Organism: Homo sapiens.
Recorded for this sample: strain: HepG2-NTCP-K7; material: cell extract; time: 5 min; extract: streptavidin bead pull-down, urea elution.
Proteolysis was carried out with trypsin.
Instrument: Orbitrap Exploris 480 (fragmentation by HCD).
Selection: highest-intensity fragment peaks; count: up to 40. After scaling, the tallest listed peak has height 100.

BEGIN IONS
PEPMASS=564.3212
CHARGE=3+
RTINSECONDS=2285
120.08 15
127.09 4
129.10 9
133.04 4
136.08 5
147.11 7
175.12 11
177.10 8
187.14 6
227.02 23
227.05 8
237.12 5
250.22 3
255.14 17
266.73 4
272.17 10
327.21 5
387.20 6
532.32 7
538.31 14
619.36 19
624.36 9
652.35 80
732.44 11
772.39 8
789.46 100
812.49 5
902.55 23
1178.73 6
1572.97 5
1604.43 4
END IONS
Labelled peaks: y1 = 175.12, y2 = 272.17, y4 = 532.32, y5 = 619.36, y6 = 732.44, y7 = 789.46, y8 = 902.55, b2 = 327.21, b4 = 538.31, b5 = 652.35, y2-17 = 255.14, b6-17 = 772.39, a5 = 624.36, Imm-F = 120.08
Top candidate: [+57.0215]-RLPNNHIGISFIPR - 0.75
Neutral mass: 1689.942 Da